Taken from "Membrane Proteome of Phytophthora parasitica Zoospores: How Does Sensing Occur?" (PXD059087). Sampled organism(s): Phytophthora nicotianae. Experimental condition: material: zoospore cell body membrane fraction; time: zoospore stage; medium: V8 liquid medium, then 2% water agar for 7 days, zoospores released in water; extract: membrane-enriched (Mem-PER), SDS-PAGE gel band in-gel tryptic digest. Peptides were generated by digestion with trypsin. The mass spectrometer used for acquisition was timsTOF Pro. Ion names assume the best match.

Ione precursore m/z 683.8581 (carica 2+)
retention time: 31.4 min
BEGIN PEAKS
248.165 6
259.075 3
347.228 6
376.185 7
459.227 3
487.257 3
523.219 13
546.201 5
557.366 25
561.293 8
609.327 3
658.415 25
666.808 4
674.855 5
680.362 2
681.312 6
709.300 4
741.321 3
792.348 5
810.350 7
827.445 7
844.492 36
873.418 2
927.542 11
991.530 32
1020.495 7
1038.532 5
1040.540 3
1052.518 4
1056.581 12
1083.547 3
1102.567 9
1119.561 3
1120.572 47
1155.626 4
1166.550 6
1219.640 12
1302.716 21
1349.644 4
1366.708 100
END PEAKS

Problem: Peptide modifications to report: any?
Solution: Yes, the peptide has oxidation on M4.

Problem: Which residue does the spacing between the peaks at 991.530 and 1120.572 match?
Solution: The residue matching the gap of 129.042 is glutamate (E), residue mass 129.043.

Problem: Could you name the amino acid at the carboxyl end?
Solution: Lysine (K).

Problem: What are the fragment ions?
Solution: 248.17 is y2 +TK | 347.23 is y3 +V | 557.37 is y5 +PL | 658.42 is y6 +T | 844.49 is y7 +W | 991.53 is y8 +M[Oxidation] | 1120.57 is y9 +E | 1219.64 is y10 +V | 376.19 is b3 +FVE | 523.22 is b4 +M[Oxidation] | 709.30 is b5 +W | 810.35 is b6 +T | 1020.50 is b8 +PL | 1119.56 is b9 +V | 487.26 is y8-H2O^2 | 1102.57 is y9-H2O | 459.23 is b4-CH4SO | 792.35 is b6-H2O | 681.31 is a5 | 674.86 is parent-H2O^2 | 1366.71 is parent

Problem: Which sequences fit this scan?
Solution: FVEM[Oxidation]WTPLVTK
Match probability: 0.99

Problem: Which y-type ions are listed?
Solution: y2, y3, y5, y6, y7, y8, y9 and y10.

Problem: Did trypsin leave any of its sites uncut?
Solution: None present.

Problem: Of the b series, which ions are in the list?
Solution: b3, b4, b5, b6, b8 and b9.

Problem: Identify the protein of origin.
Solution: Uncharacterized protein (AM587_10001499, A0A0W8CXR0), residues 504 to 514; number of other genes with the same peptide: 2.